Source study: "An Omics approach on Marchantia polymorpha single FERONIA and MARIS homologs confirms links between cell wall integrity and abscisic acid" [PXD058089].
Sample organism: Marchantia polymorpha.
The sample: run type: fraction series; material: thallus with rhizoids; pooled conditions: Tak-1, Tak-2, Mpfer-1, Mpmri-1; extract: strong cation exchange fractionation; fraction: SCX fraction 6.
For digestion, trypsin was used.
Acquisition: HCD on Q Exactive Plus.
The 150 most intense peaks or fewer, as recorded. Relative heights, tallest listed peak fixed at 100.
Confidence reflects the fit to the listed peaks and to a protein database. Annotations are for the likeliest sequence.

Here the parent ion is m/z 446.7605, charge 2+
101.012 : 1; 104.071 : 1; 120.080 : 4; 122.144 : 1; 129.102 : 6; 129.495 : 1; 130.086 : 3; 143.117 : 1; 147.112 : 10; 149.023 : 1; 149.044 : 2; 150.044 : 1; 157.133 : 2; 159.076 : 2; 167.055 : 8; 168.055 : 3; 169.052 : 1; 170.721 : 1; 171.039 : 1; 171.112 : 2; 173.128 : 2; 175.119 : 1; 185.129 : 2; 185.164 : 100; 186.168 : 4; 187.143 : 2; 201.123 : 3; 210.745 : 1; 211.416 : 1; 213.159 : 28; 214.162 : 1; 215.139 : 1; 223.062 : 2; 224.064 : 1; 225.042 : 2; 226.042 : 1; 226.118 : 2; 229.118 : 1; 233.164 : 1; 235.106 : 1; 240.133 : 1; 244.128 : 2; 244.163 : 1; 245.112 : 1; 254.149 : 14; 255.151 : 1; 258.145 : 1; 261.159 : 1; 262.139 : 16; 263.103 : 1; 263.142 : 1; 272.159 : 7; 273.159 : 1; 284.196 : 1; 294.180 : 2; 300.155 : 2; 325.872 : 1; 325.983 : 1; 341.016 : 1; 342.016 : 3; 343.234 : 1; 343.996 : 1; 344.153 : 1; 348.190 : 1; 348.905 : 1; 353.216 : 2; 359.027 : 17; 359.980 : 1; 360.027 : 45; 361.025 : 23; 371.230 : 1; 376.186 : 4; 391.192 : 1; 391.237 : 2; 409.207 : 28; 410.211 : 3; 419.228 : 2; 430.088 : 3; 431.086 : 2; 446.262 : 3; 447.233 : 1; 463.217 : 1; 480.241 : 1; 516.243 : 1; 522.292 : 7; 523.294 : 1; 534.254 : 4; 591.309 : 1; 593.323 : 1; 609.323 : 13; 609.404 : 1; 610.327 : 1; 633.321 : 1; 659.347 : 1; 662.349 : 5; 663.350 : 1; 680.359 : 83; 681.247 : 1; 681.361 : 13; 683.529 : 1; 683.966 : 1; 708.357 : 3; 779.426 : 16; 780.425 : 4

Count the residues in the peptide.
Residues: 8.

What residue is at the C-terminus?
Residue: lysine (K).

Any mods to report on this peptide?
Nope.

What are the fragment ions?
y1 +K at 147.112; y2 +D at 262.139; y3 +F at 409.207; y4 +I at 522.292; y5 +S at 609.323; y6 +A at 680.359; y7 +V at 779.426; b2 +LV at 213.159; b3 +A at 284.196; b4 +S at 371.230; y1-H2O at 129.102; y1-NH3 at 130.086; y2-H2O at 244.128; y2-NH3 at 245.112; y3-H2O at 391.192; y5-H2O at 591.309; y6-H2O at 662.349; b4-H2O at 353.216; a2 at 185.164; a4 at 343.234; int. VA-CO at 143.117; int. AS at 159.076; int. VA at 171.112; int. SI-CO at 173.128; int. SI at 201.123; int. IF-CO at 233.164; int. FD-CO at 235.106; int. VAS-H2O at 240.133; int. ASI-H2O at 254.149; int. VAS at 258.145; int. IF at 261.159; int. FD at 263.103; int. ASI at 272.159; int. SIF at 348.190; int. IFD at 376.186; int. ASIF at 419.228; int. SIFD at 463.217; immonium F at 120.080; a2 13C at 186.168; b2 13C at 214.162; int. ASI-H2O 13C at 255.151; y2 13C at 263.142; y3 13C at 410.211; y4 13C at 523.294; y5 13C at 610.327; y6-H2O 13C at 663.350; y6 13C at 681.361; y7 13C at 780.425

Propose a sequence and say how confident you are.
{"LVASIFDK": 0.99}

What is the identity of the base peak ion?
The peak at m/z 185.164 belongs to a2, i.e. the first 2 residues (LV), charge 1+, minus CO.

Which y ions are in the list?
y1, y2, y3, y4, y5, y6 and y7.